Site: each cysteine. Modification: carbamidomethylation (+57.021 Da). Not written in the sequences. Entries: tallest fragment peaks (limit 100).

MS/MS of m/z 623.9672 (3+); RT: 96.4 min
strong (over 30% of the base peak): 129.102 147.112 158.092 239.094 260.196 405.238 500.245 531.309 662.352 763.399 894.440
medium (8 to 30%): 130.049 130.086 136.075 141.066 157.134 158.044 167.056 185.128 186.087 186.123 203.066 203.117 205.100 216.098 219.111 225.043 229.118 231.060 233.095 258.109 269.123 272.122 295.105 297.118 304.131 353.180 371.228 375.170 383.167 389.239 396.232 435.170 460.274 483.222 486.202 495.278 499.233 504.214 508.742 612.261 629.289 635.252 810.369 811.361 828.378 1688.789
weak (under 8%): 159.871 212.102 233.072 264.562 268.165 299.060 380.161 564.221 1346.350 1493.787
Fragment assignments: 147.112: y1 +K, 260.196: y2 +I, 389.239: y3 +E, 460.274: y4 +A, 531.309: y5 +A, 662.352: y6 +M, 763.399: y7 +T, 894.440: y8 +M, 186.087: b2 +NA, 500.245: b5 +TNV, 629.289: b6 +E, 828.378: b8 +QA, 129.102: y1-H2O, 130.086: y1-NH3, 371.228: y3-H2O, 269.123: b3-H2O, 383.167: b4-H2O, 483.222: b5-NH3, 612.261: b6-NH3, 810.369: b8-H2O, 811.361: b8-NH3, 158.092: a2, 205.100: internal-MT-CO, 216.098: internal-TN, 219.111: internal-AF, 229.118: internal-VE, 233.095: internal-MT, 258.109: internal-EQ, 272.122: internal-AAE, 304.131: internal-TMA, 375.170: internal-TMAA, 380.161: internal-FMT, 435.170: internal-MTMA
Assignment: NATNVEQAFMTMAAEIK picked at isotope +1, probability 90%
Modifications: none; Formula: C79H129N21O27S2; Monoisotopic mass: 1867.8808 Da; Share of listed intensity explained: 64%; Stretches of unproven order: N1-A2, T3-V5, Q7-A8

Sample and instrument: Source species: Homo sapiens. Conditions of this sample: clinical group: rheumatoid arthritis; material: CD8+ T cells; method: LC-MS/MS Q Exactive. Digestion: trypsin. These are HCD spectra.